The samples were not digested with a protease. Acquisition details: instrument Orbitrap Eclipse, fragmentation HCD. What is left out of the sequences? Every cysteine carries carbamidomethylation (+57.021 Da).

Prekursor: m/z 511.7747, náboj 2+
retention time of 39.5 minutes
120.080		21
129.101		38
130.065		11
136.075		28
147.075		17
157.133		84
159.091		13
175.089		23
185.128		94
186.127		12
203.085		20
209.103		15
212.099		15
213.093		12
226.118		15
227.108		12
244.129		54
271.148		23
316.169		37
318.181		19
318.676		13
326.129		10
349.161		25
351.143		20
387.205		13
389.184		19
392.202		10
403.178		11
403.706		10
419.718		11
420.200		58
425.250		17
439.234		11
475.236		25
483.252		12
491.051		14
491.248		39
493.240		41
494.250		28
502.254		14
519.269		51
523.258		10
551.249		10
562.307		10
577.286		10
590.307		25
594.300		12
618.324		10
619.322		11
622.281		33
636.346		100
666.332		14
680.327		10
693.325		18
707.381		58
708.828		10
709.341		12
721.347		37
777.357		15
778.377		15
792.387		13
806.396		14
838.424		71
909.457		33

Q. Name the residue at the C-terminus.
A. Valine (V).

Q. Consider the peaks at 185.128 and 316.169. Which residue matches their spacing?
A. The observed gap, 131.041, agrees with the residue mass of methionine (M), 131.040.

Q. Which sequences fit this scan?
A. LAMAPNHAVV
Reliability: very high

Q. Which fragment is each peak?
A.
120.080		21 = none
129.101		38 = none
130.065		11 = none
136.075		28 = none
147.075		17 = none
157.133		84 = a2
159.091		13 = none
175.089		23 = none
185.128		94 = b2
186.127		12 = none
203.085		20 = none
209.103		15 = none
212.099		15 = none
213.093		12 = none
226.118		15 = none
227.108		12 = none
244.129		54 = none
271.148		23 = none
316.169		37 = b3
318.181		19 = none
318.676		13 = y6++
326.129		10 = none
349.161		25 = internal PNH
351.143		20 = none
387.205		13 = b4
389.184		19 = none
392.202		10 = none
403.178		11 = none
403.706		10 = b8++
419.718		11 = y8++
420.200		58 = internal APNH
425.250		17 = y4
439.234		11 = none
475.236		25 = none
483.252		12 = none
491.051		14 = none
491.248		39 = none
493.240		41 = none
494.250		28 = none
502.254		14 = none
519.269		51 = internal PNHAV
523.258		10 = none
551.249		10 = none
562.307		10 = none
577.286		10 = none
590.307		25 = none
594.300		12 = none
618.324		10 = none
619.322		11 = y6-NH3
622.281		33 = none
636.346		100 = y6
666.332		14 = none
680.327		10 = none
693.325		18 = none
707.381		58 = y7
708.828		10 = none
709.341		12 = none
721.347		37 = none
777.357		15 = none
778.377		15 = none
792.387		13 = none
806.396		14 = b8
838.424		71 = y8
909.457		33 = y9

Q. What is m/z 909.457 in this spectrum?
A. That peak, m/z 909.457, is y9: the last 9 residues (AMAPNHAVV), charge 1+.